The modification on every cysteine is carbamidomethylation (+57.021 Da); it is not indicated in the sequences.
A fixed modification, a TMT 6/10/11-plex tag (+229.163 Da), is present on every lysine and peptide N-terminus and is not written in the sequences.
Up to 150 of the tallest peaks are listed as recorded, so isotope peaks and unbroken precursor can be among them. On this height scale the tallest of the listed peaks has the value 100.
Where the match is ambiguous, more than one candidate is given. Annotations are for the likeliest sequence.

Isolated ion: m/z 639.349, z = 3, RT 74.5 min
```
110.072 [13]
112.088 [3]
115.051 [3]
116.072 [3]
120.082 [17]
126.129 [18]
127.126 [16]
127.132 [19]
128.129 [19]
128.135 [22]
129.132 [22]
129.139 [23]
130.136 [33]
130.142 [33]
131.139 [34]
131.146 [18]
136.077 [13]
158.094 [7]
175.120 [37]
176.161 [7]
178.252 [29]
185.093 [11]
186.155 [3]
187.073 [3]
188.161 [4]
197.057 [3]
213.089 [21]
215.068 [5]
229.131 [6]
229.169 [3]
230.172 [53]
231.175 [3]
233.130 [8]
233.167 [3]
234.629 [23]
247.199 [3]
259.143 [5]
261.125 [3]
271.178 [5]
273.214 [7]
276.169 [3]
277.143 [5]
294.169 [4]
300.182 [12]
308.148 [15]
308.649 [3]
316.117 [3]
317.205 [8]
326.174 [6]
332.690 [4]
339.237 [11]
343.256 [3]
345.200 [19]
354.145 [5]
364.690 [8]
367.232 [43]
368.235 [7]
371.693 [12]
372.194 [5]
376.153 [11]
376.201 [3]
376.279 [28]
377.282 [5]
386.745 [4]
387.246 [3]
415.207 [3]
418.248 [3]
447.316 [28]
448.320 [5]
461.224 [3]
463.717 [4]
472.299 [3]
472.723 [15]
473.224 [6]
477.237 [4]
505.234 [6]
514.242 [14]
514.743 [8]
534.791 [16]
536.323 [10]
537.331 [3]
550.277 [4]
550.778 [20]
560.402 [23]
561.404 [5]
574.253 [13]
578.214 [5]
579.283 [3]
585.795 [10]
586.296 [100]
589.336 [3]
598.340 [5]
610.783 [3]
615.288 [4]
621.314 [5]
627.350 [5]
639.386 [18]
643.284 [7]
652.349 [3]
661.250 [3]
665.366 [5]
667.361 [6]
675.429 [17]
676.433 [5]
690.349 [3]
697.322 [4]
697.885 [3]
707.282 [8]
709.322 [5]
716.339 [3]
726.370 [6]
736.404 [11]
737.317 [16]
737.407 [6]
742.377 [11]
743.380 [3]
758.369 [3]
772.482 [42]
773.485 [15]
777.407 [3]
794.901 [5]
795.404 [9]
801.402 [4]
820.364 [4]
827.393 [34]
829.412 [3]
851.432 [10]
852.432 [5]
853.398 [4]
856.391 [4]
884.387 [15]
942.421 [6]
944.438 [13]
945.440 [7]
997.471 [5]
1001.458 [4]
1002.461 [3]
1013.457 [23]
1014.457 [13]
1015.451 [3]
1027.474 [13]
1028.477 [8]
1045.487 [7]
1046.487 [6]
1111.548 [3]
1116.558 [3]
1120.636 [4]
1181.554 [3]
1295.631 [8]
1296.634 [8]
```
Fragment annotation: y1 +K 376.279 | y2 +A 447.316 | y3 +L 560.402 | y4 +D 675.429 | y5 +P 772.482 | y5 2+ 386.745 | b1 +H 367.232 | b3 +PY 627.350 | b4 +D 742.377 | b4 2+ 371.693 | b5 +S 829.412 | b5 2+ 415.207 | b6 +D 944.438 | b6 2+ 472.723 | b7 +T 1045.487 | b9 2+ +VP 621.314 | b6-H2O 2+ 463.717 | b7-H2O 1027.474 | b7-H2O 2+ 514.242 | a1 339.237 | internal-PDL 326.174 | internal-PYD 376.153 | internal-PYDSD 578.214 | imm. H 110.072 | imm. Y 136.077 | whole tag 230.172 | reporter ion 126.129 | reporter ion 127.126 | reporter ion 127.132 | reporter ion 128.129 | reporter ion 128.135 | reporter ion 129.132 | reporter ion 129.139 | reporter ion 130.136 | reporter ion 130.142 | reporter ion 131.139 | reporter ion 131.146 | whole tag isotope 231.175 | b1 isotope 368.235 | b4 2+ isotope 372.194 | y1 isotope 377.282 | y5 2+ isotope 387.246 | y2 isotope 448.320 | b6 2+ isotope 473.224 | b7-H2O 2+ isotope 514.743 | y3 isotope 561.404 | y4 isotope 676.433 | b4 isotope 743.380 | y5 isotope 773.485 | b6 isotope 945.440 | b7-H2O isotope 1028.477 | b7 isotope 1046.487
Interpretation: HPYDSDTVPDLAK - 99%
Mods: only the fixed ones
Chemical formula: C80[13C]8H136N18[15N]2O27
Theoretical neutral mass: 1915.0093 Da
Backbone bonds with an ion: 11 of 12
Protein: Hydrogen:quinone oxidoreductase (Dhaf_2742, B8FWF6)
Precursor neutral mass: 1915.025 Da
Peptide ends: one end was not made by the enzyme

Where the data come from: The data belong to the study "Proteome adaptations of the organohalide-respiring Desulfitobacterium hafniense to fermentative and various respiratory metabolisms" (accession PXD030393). The sample derives from Desulfitobacterium hafniense DCB-2. The sample: strain: DCB-2; material: cells; extract: OFF-Gel peptide fraction; fraction: 02. Proteins were digested with trypsin. Fragment spectra were generated by HCD and measured on Orbitrap Fusion Lumos.